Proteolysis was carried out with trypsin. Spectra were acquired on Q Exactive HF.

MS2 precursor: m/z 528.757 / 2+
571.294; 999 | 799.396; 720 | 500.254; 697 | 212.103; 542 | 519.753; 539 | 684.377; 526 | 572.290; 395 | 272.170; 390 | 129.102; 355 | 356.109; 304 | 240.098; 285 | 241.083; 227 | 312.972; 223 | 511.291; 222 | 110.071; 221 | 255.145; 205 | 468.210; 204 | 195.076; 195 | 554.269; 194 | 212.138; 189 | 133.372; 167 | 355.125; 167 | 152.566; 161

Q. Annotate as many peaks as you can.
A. 272.17 (y2) | 500.25 (y4) | 571.29 (y5) | 684.38 (y6) | 799.40 (y7) | 255.15 (y2-NH3) | 554.27 (y5-NH3) | 240.10 (b2-H2O) | 241.08 (b2-NH3) | 355.13 (b3-H2O) | 356.11 (b3-NH3) | 468.21 (b4-H2O) | 519.75 (parent-H2O²⁺) | 212.10 (NP internal)

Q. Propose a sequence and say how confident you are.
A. QEDLANNPR (near certain)

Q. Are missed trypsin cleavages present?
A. No missed sites.

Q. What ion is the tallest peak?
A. The peak at m/z 571.294 is assigned to y5, which represents the last 5 residues (ANNPR), charge 1+.

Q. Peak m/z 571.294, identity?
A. m/z 571.294, ion y5, the last 5 residues (ANNPR), charge 1+.